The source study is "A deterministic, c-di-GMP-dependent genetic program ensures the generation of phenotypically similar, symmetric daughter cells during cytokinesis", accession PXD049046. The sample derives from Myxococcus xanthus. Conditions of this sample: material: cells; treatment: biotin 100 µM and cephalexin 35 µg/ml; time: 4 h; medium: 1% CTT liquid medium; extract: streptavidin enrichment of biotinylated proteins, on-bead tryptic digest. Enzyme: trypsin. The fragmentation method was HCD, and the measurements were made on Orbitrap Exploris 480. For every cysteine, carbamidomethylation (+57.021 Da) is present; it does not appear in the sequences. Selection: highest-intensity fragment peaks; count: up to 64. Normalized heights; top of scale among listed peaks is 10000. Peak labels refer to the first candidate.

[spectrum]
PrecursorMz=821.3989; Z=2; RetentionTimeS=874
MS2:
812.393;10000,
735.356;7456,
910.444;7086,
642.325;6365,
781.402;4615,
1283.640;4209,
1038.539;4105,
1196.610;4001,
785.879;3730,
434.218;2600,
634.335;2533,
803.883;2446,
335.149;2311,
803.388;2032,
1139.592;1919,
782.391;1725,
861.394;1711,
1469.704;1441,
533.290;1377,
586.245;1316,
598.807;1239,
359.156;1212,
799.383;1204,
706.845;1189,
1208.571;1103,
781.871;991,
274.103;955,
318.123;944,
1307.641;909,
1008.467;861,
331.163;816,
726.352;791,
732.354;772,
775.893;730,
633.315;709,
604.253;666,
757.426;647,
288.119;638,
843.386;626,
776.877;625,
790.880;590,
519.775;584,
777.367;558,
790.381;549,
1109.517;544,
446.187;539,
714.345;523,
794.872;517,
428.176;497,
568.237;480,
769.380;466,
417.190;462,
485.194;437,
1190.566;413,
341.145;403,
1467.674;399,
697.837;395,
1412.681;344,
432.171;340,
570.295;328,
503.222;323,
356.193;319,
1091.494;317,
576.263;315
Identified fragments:
- y2 +CR, 335.149
- y3 +V, 434.218
- y4 +V, 533.290
- y5 +T, 634.335
- y6 +F, 781.402
- y7 +E, 910.444
- y8 +K, 1038.539
- y8++, 519.775
- y9 +T, 1139.592
- y9++, 570.295
- y10 +G, 1196.610
- y10++, 598.807
- y11 +S, 1283.640
- y11++, 642.325
- y12 +E, 1412.681
- y12++, 706.845
- y13 +G, 1469.704
- y13++, 735.356
- y14++ +T, 785.879
- b4, 359.156
- b5 +S, 446.187
- b7 +GT, 604.253
- b8 +K, 732.354
- b9 +E, 861.394
- b10 +F, 1008.467
- b11 +T, 1109.517
- b12 +V, 1208.571
- b13 +V, 1307.641
- b14 +C, 1467.674
- y2-NH3, 318.123
- y3-NH3, 417.190
- y11-H2O++, 633.315
- y12-H2O++, 697.837
- y13-H2O++, 726.352
- y14-H2O++, 776.877
- y14-NH3++, 777.367
- b4-H2O, 341.145
- b5-H2O, 428.176
- b6-H2O, 485.194
- b7-H2O, 586.245
- b8-H2O, 714.345
- b9-H2O, 843.386
- b11-H2O, 1091.494
- b12-H2O, 1190.566
- a4, 331.163
- a7, 576.263
- precursor-H2O++, 812.393
- int(GES), 274.103
- int(TGE), 288.119
Potential peptides:
* ATGESGTKEFTVVCR (very strong)
Formula: C68H112N20O25S
Precursor mass error: +0.3 ppm
Matched intensity: 87%
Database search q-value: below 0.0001
Measured neutral mass: 1640.783 Da